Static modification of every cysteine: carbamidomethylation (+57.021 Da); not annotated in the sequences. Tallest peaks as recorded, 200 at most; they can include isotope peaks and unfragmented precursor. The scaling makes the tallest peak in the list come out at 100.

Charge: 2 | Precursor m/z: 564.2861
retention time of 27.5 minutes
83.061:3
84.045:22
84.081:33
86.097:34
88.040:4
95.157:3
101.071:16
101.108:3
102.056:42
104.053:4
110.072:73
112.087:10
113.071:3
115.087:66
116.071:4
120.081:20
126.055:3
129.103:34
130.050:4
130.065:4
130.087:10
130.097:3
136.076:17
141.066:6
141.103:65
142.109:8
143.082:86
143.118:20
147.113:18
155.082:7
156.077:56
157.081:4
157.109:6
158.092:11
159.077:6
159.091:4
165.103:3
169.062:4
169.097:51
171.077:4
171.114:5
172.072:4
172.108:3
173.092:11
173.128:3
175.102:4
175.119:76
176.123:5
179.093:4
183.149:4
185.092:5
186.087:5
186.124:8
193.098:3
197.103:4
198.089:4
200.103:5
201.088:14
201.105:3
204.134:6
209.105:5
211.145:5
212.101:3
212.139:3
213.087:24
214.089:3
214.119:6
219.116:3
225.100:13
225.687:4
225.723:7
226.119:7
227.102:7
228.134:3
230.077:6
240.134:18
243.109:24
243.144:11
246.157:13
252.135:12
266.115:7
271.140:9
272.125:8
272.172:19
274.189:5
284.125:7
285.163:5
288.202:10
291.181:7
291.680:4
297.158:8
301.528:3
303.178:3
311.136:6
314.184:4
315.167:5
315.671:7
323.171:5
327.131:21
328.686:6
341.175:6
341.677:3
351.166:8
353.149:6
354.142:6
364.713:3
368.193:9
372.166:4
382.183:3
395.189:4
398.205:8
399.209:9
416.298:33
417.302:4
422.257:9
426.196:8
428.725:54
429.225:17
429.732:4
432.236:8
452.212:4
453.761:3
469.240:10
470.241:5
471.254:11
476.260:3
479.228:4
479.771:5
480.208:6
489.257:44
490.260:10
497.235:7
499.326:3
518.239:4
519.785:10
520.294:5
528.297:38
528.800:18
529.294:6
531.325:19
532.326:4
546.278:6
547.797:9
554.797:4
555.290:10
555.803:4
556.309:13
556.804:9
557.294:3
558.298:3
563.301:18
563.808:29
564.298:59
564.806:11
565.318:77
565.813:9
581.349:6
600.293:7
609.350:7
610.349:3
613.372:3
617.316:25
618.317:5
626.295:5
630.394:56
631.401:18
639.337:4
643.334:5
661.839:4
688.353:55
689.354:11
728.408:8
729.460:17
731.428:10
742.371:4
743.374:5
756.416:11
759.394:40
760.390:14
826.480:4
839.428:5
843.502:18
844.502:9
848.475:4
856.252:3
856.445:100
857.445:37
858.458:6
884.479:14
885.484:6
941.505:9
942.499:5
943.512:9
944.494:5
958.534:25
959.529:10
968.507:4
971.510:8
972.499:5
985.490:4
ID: AAEPAAQGWAR
Conf.: 99%
Other contenders: -
Formula: C49H74N16O15
Error: +5.0 ppm
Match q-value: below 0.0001
Protein's organism: Streptomyces peucetius
Measured neutral mass: 1126.558 Da
Fragment assignments:
ion	m/z
Imm-E-H2O	84.05
Imm-Q	101.07
Imm-E	102.06
Imm-R-NH3	112.09
a2	115.09
b2	143.08
y1-H2O	157.11
y1-NH3	158.09
Imm-W	159.09
y1	175.12
y1 13C	176.12
internal PAA	240.13
y2	246.16
internal AAQ	271.14
b3	272.13
b4-H2O	351.17
internal PAAQ	368.19
internal QGW	372.17
y8²⁺	428.73
y8²⁺ 13C	429.23
y3	432.24
y4	489.26
y4 13C	490.26
y5-NH3	600.29
y5	617.32
y5 13C	618.32
y6	688.35
y6 13C	689.35
y7-NH3	742.37
y7	759.39
y8	856.45
y8 13C	857.45
y9	985.49
Apparently also in the isolation window: APDNVVDKIR, 2+, precursor 563.82. Ions: b2 169.10, b3 284.13, y2 288.20, y3 416.30, b5 497.24, y4 531.33, y5 630.39, y6 729.46, b8 839.43, y7 843.50, y8 958.53

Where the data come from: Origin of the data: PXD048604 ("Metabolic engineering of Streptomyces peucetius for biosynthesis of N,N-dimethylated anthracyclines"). Source species: Streptomyces peucetius subsp. caesius. Cleaved with trypsin. Acquisition: HCD on Q Exactive HF.